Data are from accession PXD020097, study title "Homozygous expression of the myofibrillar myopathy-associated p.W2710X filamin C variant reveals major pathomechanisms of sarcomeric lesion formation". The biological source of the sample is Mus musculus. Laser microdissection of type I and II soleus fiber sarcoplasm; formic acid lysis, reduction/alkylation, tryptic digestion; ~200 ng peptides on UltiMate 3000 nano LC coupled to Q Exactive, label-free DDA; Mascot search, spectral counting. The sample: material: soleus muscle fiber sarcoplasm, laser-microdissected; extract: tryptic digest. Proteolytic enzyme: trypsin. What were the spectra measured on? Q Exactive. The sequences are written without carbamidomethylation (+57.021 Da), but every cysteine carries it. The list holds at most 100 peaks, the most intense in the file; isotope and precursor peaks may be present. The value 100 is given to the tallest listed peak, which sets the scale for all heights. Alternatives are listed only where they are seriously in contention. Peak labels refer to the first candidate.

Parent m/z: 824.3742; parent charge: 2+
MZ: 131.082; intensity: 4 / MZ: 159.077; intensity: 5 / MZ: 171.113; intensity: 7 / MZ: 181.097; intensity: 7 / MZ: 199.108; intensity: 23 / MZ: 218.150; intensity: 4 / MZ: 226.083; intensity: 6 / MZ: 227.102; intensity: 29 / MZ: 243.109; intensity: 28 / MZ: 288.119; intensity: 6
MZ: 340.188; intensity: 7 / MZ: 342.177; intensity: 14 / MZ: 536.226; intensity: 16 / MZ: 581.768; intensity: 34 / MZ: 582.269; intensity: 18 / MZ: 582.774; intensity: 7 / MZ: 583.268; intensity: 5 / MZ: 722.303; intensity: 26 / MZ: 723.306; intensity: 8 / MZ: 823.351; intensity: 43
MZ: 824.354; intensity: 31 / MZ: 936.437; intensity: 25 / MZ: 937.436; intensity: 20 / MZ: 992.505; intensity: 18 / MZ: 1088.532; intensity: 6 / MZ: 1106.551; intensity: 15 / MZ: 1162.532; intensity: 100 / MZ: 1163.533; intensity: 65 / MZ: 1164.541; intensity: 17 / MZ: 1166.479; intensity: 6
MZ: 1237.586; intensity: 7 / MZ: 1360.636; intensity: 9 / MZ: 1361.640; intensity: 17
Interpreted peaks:
* 131.082 = a2
* 159.077 = b2
* 171.113 = internal-PT-28
* 181.097 = internal-PT-18
* 199.108 = internal-PT
* 227.102 = internal-EP
* 288.119 = b3
* 340.188 = internal-PEI
* 536.226 = y5
* 581.768 = y10(2+)
* 582.269 = y10(2+)+i
* 582.774 = y10(2+)+2i
* 722.303 = y6
* 723.306 = y6+i
* 936.437 = y8
* 937.436 = y8+i
* 1162.532 = y10
* 1163.533 = y10+i
* 1164.541 = y10+2i
* 1360.636 = y12
Proposed sequence: TGEPTPEITWSCGGR
Probability: 0.90
Elemental formula: C69H106N20O25S; Precursor error: -1.2 ppm; Share of listed intensity explained: 68%; Backbone bonds with an ion: 6 of 14; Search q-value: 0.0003; Protein: Titin (Ttn, A2ASS6); Position in protein: 35142-35156; Taxon: Mus musculus; Observed mass: 1646.734 Da; Cleavage: one end was not made by the enzyme